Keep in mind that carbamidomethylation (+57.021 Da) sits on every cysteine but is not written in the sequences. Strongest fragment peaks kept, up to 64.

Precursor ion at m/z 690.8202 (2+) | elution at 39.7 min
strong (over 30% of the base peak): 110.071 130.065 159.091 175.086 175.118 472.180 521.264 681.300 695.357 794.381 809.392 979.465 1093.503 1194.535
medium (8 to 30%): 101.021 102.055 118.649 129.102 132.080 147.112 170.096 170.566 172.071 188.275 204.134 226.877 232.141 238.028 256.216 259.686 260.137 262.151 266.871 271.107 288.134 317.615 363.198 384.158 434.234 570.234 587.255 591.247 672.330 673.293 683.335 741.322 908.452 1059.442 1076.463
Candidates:
1. WTNGQICSATSR, probability 99%
Modified residues: only the fixed ones | Mass error: +0.5 ppm | Bond coverage: 10 of 11 | Neutral mass: 1379.626 Da | Specificity: one end was not made by the enzyme
Interpreted peaks: {"159.091": "imm W", "172.071": "int. NG", "175.118": "y(1)", "260.137": "a(2)", "262.151": "y(2)", "288.134": "b(2)", "363.198": "y(3)", "434.234": "y(4)", "521.264": "y(5)", "570.234": "b(5)-NH3", "587.255": "b(5)", "681.300": "y(6)", "794.381": "y(7)", "979.465": "y(9)", "1076.463": "y(10)-NH3", "1093.503": "y(10)", "1194.535": "y(11)"}

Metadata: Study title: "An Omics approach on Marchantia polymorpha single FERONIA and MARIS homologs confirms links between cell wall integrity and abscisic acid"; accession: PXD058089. Species: Marchantia polymorpha. Conditions of this sample: run type: fraction series; material: thallus with rhizoids; pooled conditions: Tak-1, Tak-2, Mpfer-1, Mpmri-1; extract: strong cation exchange fractionation; fraction: SCX fraction 7. Proteolysis: trypsin. Instrument used: Q Exactive Plus. Fragmentation used: HCD.